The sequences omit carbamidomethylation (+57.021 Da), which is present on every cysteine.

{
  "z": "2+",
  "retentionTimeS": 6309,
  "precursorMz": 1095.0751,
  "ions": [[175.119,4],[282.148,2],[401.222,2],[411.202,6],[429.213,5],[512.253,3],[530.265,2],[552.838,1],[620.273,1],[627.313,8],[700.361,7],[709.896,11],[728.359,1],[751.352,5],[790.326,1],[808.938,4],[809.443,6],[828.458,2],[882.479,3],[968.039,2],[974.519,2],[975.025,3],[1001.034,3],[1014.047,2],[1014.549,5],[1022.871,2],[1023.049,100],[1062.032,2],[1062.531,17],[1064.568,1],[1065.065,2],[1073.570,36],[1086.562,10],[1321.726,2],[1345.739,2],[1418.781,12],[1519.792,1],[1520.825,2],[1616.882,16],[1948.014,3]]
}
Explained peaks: 175.119 -> y1 | 700.361 -> y6 | 828.458 -> y7 | 1321.726 -> y11 | 1418.781 -> y12 | 709.896 -> y12 2+ | 1616.882 -> y14 | 808.938 -> y14 2+ | 882.479 -> y15 2+ | 1948.014 -> y17 | 974.519 -> y17 2+ | 1023.049 -> y18 2+ | 1062.531 -> b10 | 1014.047 -> y18-H2O 2+ | 1086.562 -> parent-NH3 2+ | 282.148 -> internal PPS | 429.213 -> internal PPSF | 530.265 -> internal PSFPT | 627.313 -> internal PPSFPT | 809.443 -> y14 2+ 13C | 975.025 -> y17 2+ 13C | 1014.549 -> y18-H2O 2+ 13C
Proposed peptide: [Carbamyl]-TPPSFPTPPPWLKPGELER (prob. 0.99)
Chemical formula: C103H153N25O28; Error: +1.8 ppm; Cleavages seen: 10 of 18; Source protein: Autism susceptibility gene 2 protein (AUTS2, Q8WXX7); Protein's organism: Homo sapiens

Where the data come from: Species of origin: Homo sapiens. Experimental condition: strain: U2OS; treatment: untreated; time: 0 h; extract: His10-SUMO-2 conjugate purification (denaturing). The enzyme used for digestion was trypsin. Fragmentation was carried out by HCD.